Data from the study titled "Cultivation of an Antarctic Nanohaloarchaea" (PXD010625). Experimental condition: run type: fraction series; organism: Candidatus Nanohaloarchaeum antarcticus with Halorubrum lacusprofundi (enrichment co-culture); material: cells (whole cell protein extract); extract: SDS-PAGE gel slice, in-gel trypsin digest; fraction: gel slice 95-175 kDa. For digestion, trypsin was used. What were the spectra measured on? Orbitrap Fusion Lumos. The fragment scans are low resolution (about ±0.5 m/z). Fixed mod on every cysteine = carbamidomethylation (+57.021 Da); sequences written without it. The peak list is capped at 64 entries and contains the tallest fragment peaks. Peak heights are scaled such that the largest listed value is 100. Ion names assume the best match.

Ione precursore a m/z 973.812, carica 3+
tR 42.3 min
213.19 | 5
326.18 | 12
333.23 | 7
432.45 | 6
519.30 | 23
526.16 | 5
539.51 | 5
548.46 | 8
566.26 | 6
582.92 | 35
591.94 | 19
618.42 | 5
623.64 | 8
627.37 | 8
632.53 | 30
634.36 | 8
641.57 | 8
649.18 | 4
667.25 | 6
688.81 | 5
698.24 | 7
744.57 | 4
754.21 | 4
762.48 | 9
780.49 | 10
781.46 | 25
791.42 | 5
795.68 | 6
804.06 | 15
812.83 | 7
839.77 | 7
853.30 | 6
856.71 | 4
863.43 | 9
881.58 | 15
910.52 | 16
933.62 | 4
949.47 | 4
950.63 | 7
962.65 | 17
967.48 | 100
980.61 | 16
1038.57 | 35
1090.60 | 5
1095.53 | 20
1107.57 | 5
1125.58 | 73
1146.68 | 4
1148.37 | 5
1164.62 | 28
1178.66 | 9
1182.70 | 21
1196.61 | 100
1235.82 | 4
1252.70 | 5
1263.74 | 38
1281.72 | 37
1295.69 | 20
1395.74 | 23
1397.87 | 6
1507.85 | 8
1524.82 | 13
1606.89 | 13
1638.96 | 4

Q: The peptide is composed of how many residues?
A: The peptide is 28 residues long.

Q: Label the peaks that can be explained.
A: 333.23 [y3 +SAR] | 432.45 [y4 +V] | 519.30 [y5 +S] | 634.36 [y6 +D] | 781.46 [y7 +F] | 910.52 [y8 +E] | 967.48 [y9 +G] | 1038.57 [y10 +A] | 1125.58 [y11 +S] | 1196.61 [y12 +A] | 1295.69 [y13 +V] | 1638.96 [y16 +LET] | 566.26 [b5] | 667.25 [b6 +T] | 780.49 [b7 +L] | 881.58 [b8 +T] | 980.61 [b9 +V] | 1095.53 [b10 +D] | 548.46 [b10 2+] | 1182.70 [b11 +S] | 591.94 [b11 2+] | 1281.72 [b12 +V] | 641.57 [b12 2+] | 812.83 [b15 2+ +LET] | 949.47 [y9-H2O] | 1107.57 [y11-H2O] | 1178.66 [y12-H2O] | 863.43 [b8-H2O] | 962.65 [b9-H2O] | 1164.62 [b11-H2O] | 582.92 [b11-H2O 2+] | 1263.74 [b12-H2O] | 632.53 [b12-H2O 2+] | 1606.89 [b15-H2O] | 804.06 [b15-H2O 2+] | 1235.82 [b24-H2O 2+] | 762.48 [b14 2+ or b7-H2O]

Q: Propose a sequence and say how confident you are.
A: LADHETLTVDSVLETVASAGEFDSVSAR (99%)